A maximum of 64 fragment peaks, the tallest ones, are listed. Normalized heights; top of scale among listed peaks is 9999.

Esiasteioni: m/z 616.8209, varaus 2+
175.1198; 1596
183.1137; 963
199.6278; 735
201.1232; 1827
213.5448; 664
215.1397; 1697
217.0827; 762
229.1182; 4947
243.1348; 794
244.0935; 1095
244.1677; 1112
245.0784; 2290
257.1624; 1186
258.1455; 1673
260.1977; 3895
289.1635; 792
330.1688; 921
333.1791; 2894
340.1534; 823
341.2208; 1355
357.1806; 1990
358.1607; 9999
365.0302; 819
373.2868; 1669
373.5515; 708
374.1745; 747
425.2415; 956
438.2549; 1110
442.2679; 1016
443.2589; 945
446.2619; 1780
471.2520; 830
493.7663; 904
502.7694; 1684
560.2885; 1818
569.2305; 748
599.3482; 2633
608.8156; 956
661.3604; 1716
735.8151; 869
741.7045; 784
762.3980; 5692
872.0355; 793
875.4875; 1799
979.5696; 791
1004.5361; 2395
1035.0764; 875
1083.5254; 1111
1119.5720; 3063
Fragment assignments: y5 at 661.36; y6 +T at 762.40; y7 +L at 875.49; y7++ at 438.25; y8 +E at 1004.54; y8++ at 502.77; y9 +D at 1119.57; y9++ at 560.29; b2 +ID at 229.12; b3 +E at 358.16; b4 +L at 471.25; y8-H2O++ at 493.77; b3-H2O at 340.15; a2 at 201.12; a3 at 330.17; int(LT) at 215.14; int(DE-CO) at 217.08; int(EL) at 243.13; int(DE) at 245.08; int(QK) at 257.16
Sequences that fit: {"IDELTEEQKK": "99%"}
Modified residues: none
Elemental formula: C52H89N13O21
Intensity explained: 56%
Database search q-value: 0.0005
Precursor neutral mass: 1231.627 Da
Order taken from the database: E6-K10

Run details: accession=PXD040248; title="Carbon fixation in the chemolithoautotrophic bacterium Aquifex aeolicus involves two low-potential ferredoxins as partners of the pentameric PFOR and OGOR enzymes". The sample material stems from Aquifex aeolicus. Sample details: strain: VF5; material: cells; medium: SME mineral medium with thiosulfate under H2/CO2; time: late exponential phase; extract: total protein extract (5% SDS), S-Trap digestion. The protein sample was treated with trypsin for digestion. Tandem mass spectra were obtained on Q Exactive by means of HCD fragmentation.